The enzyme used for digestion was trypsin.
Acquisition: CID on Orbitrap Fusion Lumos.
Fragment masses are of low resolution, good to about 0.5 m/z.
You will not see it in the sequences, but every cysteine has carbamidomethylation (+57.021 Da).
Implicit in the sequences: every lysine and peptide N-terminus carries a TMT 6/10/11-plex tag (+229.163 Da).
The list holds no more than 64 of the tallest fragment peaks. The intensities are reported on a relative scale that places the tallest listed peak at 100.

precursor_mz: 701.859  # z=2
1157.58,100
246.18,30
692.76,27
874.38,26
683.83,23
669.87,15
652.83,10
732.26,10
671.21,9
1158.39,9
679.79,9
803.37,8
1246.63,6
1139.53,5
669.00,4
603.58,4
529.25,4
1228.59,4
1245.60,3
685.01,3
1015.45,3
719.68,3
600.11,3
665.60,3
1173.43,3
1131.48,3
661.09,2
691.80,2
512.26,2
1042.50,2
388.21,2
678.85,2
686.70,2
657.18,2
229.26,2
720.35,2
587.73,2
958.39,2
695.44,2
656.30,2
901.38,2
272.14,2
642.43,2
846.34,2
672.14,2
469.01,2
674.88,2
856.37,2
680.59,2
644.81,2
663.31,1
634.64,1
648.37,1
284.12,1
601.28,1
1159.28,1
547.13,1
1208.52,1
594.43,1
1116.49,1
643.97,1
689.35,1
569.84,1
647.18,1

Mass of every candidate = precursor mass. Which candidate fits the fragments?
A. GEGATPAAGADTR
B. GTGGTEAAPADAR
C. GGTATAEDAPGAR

Answer: B (GTGGTEAAPADAR). b and y ions matched to peaks: 3 for A, 16 for B and 5 for C.

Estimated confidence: 0.99
Peak annotations:
* 1157.58 = b11
* 246.18 = y2
* 692.76 = precursor-H2O++
* 874.38 = b8
* 732.26 = b6
* 671.21 = y7
* 1158.39 = b11 13C
* 803.37 = b7
* 1139.53 = b11-H2O
* 529.25 = y5
* 1228.59 = b12
* 1015.45 = y11
* 512.26 = y5-NH3
* 1042.50 = b10
* 388.21 = b2
* 672.14 = y7 13C